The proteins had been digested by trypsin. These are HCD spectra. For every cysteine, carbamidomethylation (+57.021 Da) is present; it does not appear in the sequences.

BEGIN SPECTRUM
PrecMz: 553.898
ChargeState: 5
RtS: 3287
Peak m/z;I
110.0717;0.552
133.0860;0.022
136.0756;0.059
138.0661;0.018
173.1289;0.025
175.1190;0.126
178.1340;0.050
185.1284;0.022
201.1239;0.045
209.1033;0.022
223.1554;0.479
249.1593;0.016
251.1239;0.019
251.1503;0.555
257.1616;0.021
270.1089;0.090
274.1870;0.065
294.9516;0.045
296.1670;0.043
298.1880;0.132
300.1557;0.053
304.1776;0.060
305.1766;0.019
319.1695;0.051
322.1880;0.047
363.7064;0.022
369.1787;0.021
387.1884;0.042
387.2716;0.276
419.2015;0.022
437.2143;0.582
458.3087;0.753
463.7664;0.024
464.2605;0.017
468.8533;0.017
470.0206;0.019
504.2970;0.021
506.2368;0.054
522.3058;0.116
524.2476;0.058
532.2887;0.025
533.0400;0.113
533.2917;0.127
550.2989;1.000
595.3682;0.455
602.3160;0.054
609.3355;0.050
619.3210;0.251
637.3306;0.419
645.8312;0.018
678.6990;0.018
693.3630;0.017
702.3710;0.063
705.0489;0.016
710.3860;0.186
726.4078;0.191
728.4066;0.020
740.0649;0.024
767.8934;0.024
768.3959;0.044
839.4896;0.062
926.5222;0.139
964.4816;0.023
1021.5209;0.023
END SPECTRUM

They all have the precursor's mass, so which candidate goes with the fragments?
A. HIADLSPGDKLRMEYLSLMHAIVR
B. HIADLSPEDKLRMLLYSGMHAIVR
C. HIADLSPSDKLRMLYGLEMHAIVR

(A)

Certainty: 99%
What each peak is:
mz,ion
550.2989,b5
458.3087,y4
437.2143,b4
251.1503,b2
110.0717,H immonium
223.1554,a2
595.3682,y5
637.3306,b6
387.2716,y3
619.3210,b6-H2O
726.4078,y6
710.3860,y18³⁺
926.5222,y8
298.1880,y5²⁺
175.1190,y1
522.3058,a5
270.1089,PGD internal
274.1870,y2
839.4896,y7
304.1776,b3-H2O
136.0756,Y immonium
300.1557,IAD internal
319.1695,b6²⁺
609.3355,a6
322.1880,b3
201.1239,LS internal
387.1884,ADLS internal
532.2887,b5-H2O
173.1289,LS-CO internal
463.7664,y8²⁺
363.7064,y6²⁺
185.1284,IA internal
209.1033,HA internal
419.2015,b4-H2O
257.1616,y2-NH3